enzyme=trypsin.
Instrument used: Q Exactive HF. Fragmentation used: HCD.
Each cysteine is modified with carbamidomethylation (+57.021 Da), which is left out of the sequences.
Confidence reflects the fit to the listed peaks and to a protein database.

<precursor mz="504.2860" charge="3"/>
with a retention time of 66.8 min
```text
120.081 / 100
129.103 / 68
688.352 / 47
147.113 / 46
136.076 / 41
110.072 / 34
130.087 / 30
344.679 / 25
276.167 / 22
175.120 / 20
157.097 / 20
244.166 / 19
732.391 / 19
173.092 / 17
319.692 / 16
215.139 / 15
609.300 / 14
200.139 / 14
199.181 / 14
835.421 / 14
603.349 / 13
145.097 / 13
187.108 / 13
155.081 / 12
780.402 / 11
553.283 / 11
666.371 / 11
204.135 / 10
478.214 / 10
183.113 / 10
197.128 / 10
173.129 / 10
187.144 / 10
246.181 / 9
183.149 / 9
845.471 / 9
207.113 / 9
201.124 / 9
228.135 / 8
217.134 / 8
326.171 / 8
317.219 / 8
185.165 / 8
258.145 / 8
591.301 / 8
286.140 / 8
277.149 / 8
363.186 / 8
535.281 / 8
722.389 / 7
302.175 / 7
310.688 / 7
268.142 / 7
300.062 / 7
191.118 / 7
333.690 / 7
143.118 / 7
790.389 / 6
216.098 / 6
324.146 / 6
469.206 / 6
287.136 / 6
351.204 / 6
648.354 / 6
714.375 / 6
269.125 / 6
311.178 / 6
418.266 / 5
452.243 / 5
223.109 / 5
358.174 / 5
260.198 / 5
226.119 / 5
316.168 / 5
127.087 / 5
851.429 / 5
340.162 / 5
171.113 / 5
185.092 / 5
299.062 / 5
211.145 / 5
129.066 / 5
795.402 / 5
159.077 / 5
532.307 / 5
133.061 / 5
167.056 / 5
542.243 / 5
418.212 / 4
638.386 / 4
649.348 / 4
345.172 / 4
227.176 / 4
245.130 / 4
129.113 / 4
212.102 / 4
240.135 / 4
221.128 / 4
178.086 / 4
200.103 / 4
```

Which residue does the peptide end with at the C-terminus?
That is lysine (K).

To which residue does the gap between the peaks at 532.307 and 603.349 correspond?
They sit 71.042 apart, and that matches alanine (A) (residue mass 71.037).

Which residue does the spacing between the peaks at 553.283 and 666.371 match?
The residue mass of leucine or isoleucine (L/I) is 113.084, which matches the gap of 113.088.

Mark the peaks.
{"110.07": "immonium H", "129.10": "y1-18", "130.09": "y1-17", "147.11": "y1", "201.12": "y4-17^2+", "246.18": "y2", "258.15": "y5-17^2+", "268.14": "b4-18^2+", "269.13": "int ANT-18", "277.15": "b4^2+", "287.14": "int ANT", "302.18": "y6^2+", "317.22": "y3", "333.69": "b5^2+", "358.17": "int ANTA", "418.27": "y4", "452.24": "b3", "532.31": "y5", "535.28": "b4-18", "553.28": "b4", "603.35": "y6", "648.35": "b5-18", "649.35": "b5-17", "666.37": "b5", "714.38": "y7-18", "732.39": "y7", "845.47": "y8"}

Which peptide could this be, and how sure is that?
KWHTLIEANTAVK
Certainty: firm

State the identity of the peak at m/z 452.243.
The peak at m/z 452.243 belongs to b3, i.e. the first 3 residues (KWH), charge 1+.

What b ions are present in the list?
b3, b4 and b5.

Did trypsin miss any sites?
Yes: after K1 (1 in all).

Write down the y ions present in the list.
y1, y2, y3, y4, y5, y6, y7 and y8.